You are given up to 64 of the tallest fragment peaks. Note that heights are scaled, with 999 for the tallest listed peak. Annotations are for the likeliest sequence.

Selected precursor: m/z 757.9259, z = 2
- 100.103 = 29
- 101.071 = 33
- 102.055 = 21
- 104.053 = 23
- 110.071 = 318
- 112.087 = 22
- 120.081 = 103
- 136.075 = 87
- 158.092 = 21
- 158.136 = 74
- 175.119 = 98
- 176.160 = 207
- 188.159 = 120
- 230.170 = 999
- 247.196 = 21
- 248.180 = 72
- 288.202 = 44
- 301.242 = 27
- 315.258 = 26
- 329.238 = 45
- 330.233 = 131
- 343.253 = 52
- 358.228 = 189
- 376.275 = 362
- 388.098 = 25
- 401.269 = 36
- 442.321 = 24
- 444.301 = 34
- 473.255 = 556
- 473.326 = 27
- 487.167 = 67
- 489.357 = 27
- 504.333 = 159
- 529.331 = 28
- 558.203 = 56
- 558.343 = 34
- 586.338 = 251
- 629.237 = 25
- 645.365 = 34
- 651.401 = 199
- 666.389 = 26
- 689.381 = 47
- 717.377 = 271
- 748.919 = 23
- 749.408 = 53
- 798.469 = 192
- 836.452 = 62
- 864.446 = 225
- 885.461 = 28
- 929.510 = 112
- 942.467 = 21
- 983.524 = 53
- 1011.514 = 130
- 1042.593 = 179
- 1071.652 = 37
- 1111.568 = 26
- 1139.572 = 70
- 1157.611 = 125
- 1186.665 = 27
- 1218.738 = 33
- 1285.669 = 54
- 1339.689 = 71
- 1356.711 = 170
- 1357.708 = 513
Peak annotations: 230.170 (whole tag), 473.255 (b2), 376.275 (y1), 717.377 (b4), 586.338 (b3), 864.446 (b5), 651.401 (y3), 798.469 (y4), 358.228 (b1), 1042.593 (y6), 504.333 (y2), 330.233 (a1), 1011.514 (b6), 1157.611 (y7), 929.510 (y5), 120.081 (Imm-F), 1139.572 (b7), 836.452 (a5), 749.408 (parent-NH3^2), 983.524 (a6), 689.381 (a4), 558.343 (a3), 101.071 (Imm-Q), 748.919 (parent-H2O^2), 104.053 (Imm-M)
Proposed sequence: [TMT6plex]-QDLMFFQK[TMT6plex]
P(correct): 99%
Runners-up: none in contention
Chemical formula: C65[13C]8H113N13[15N]2O17S | Precursor mass error: +0.3 ppm | Matched intensity: 63% | Cleavages seen: 7 of 7 | From protein: Uncharacterized protein (NEMVEDRAFT_v1g241346, A7RXE2) | Residues: 501-508 | Organism: Nematostella vectensis | Precursor neutral mass: 1513.837 Da

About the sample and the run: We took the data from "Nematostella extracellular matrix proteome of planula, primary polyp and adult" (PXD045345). Source species: Nematostella vectensis. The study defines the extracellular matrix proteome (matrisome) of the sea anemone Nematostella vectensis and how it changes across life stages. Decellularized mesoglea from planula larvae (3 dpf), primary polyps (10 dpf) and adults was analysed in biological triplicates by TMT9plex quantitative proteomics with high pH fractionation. Sample details: material: decellularized mesoglea (extracellular matrix). The proteins had been digested by trypsin. Instrument: Q Exactive.